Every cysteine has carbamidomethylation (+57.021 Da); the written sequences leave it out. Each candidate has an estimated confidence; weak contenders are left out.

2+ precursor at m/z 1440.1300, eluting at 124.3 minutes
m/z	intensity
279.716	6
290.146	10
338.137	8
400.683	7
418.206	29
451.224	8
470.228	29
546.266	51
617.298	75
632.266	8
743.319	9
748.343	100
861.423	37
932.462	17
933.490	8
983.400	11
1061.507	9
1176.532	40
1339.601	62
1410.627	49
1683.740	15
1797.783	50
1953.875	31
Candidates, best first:
1. [Gln->pyro-Glu]-QEPLGSDSEGVNCLAYDEAIMAQQDR	near certain, 99%
Modifications: cyclisation to pyroglutamate on the N-terminus | Theoretical neutral mass: 2878.2386 Da | Share of listed intensity explained: 94% | Protein match: Ubiquitin thioesterase OTUB1 (OTUB1, Q96FW1) | Location: 11-36 | Observed mass: 2878.245 Da | Residues the ladder does not order: Q1-P3, G5-E9, C13-L14, D25-R26
Explained peaks: 290.146 is y2, 338.137 is b3, 418.206 is y3, 451.224 is b4, 470.228 is internal PLGSD, 546.266 is y4, 617.298 is y5, 748.343 is y6, 861.423 is y7, 932.462 is y8, 983.400 is b10, 1061.507 is y9, 1176.532 is y10, 1339.601 is y11, 1410.627 is y12, 1683.740 is y14, 1797.783 is y15, 1953.875 is y17

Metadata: The sample was obtained from Homo sapiens. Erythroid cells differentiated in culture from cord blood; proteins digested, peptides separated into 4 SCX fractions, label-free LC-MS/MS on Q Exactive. Sample conditions: material: erythroid cells differentiated from umbilical cord blood; fraction: SCX fraction 2; method: label-free, Q Exactive. Digested with trypsin. Fragment ions were generated by HCD.